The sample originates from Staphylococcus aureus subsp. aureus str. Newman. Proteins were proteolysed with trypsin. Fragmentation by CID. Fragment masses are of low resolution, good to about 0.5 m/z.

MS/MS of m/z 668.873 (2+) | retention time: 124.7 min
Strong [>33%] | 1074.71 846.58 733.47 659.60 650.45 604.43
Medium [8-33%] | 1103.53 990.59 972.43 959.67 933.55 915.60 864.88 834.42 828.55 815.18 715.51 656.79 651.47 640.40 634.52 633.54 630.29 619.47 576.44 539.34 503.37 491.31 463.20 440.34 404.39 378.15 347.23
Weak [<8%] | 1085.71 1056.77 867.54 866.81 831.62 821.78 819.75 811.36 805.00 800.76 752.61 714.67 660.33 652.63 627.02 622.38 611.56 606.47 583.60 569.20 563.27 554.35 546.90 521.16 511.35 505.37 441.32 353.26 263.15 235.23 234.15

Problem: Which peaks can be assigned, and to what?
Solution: 234.15 y2 +SK; 347.23 y3 +L; 404.39 y4 +G; 503.37 y5 +V; 733.47 y7 +ET; 846.58 y8 +L; 959.67 y9 +L; 1074.71 y10 +D; 619.47 y11^2+ +Y; 263.15 b2 +VY; 378.15 b3 +D; 491.31 b4 +L; 834.42 b7 +LET; 933.55 b8 +V; 990.59 b9 +G; 1103.53 b10 +L; 828.55 y8-H2O; 1056.77 y10-H2O; 915.60 b8-H2O; 1085.71 b10-H2O; 235.23 a2; 576.44 a5; 604.43 y6 or b5; 715.51 y7-H2O or b6-H2O; 659.60 parent-H2O^2+

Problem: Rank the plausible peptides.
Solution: VYDLLETVGLSK, 0.99

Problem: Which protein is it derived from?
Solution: Oligopeptide ABC transporter, ATP-binding protein (oppF, A0A0H3KBU5), residues 133 to 144.

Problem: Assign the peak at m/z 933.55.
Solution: Ion b8 is the peak at m/z 933.55: the first 8 residues (VYDLLETV), charge 1+.